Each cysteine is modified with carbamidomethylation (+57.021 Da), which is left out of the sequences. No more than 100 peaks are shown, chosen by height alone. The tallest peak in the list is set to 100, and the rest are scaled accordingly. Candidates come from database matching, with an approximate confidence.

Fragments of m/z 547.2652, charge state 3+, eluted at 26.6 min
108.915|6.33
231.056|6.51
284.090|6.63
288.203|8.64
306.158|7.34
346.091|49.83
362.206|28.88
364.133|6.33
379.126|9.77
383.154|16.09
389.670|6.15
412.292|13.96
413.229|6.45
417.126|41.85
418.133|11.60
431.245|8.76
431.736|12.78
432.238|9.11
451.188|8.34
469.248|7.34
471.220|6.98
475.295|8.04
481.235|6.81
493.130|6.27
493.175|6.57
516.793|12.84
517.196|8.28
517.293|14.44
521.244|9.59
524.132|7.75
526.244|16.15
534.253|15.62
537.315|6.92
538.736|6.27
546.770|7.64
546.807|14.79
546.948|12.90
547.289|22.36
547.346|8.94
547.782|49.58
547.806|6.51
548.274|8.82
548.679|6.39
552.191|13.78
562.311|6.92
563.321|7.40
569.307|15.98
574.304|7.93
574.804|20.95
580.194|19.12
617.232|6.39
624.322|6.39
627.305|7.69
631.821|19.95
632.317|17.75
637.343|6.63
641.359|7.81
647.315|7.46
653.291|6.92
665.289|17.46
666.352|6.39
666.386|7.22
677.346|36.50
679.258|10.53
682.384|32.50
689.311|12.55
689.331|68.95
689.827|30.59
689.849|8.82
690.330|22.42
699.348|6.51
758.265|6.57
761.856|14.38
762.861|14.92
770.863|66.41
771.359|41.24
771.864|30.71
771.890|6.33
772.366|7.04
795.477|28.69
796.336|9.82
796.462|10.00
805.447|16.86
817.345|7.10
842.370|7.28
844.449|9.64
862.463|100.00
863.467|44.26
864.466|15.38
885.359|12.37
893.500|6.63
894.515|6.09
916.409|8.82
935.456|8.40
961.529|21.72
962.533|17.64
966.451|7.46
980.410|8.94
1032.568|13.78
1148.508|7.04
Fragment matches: 362.21 y4, 475.30 y5 +I, 562.31 y6 +S, 677.35 y7 +D, 805.45 y8 +K, 862.46 y9 +G, 431.74 y9++, 961.53 y10 +V, 1032.57 y11 +A, 516.79 y11++, 574.30 y12++ +D, 631.82 y13++ +D, 689.33 y14++ +D, 770.86 y15++ +Y, 679.26 b6, 844.45 y9-H2O, 761.86 y15-H2O++, 817.35 b8-H2O, 346.09 int DDD, 417.13 int DDDA, 418.13 int DDDA M+1, 432.24 y9++ M+1, 517.29 y11++ M+1, 689.83 y14++ M+1, 690.33 y14++ M+2, 771.36 y15++ M+1, 771.86 y15++ M+2, 772.37 y15++ M+3, 863.47 y9 M+1, 864.47 y9 M+2, 962.53 y10 M+1
Possible peptides:
1) VYDDDAVGKDSIGSAK (confidence 0.99)
Elemental formula: C69H110N18O28 | Calculated mass: 1638.7737 Da | Precursor mass error: +0.0 ppm | Precursor neutral mass: 1638.774 Da

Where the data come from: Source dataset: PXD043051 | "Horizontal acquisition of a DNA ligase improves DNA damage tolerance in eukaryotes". Derived from Adineta vaga. The sample: material: whole animal soluble protein extract. Proteins were proteolysed with trypsin. MS used: timsTOF Pro.